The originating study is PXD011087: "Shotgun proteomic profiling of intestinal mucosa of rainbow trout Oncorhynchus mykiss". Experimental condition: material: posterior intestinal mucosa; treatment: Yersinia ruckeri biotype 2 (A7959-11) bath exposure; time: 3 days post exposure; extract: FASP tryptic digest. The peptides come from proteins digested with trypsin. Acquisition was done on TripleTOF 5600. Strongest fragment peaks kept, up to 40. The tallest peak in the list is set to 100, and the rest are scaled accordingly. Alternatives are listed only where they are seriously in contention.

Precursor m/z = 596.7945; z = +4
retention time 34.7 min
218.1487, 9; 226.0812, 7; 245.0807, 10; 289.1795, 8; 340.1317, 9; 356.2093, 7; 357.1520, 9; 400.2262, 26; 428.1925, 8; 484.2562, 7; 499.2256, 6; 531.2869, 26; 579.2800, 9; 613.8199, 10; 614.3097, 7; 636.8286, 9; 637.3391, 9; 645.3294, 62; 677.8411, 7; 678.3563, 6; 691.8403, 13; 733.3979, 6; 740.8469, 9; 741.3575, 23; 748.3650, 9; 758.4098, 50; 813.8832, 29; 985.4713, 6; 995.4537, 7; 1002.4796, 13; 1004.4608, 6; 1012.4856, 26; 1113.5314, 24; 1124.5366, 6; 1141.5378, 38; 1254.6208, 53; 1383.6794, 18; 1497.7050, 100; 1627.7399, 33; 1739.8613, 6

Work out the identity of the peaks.
218.1487 (y2), 531.2869 (y5), 645.3294 (y6), 758.4098 (y7), 1002.4796 (y9), 356.2093 (b3), 484.2562 (b4), 741.3575 (b6), 1012.4856 (b8), 1141.5378 (b9), 1254.6208 (b10), 691.8403 (b11++), 1497.7050 (b12), 813.8832 (b13++), 1739.8613 (b14), 400.2262 (y4-NH3), 985.4713 (y9-NH3), 1113.5314 (y10-NH3), 677.8411 (y12-H2O++), 995.4537 (b8-NH3), 740.8469 (b12-NH3++), 357.1520 (int(NNQ))

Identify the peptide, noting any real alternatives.
1. RQAQQERDELQDEINNQAAK (near certain)

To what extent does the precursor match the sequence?
The calculated m/z comes out at 596.7942, for an error of +0.5 ppm.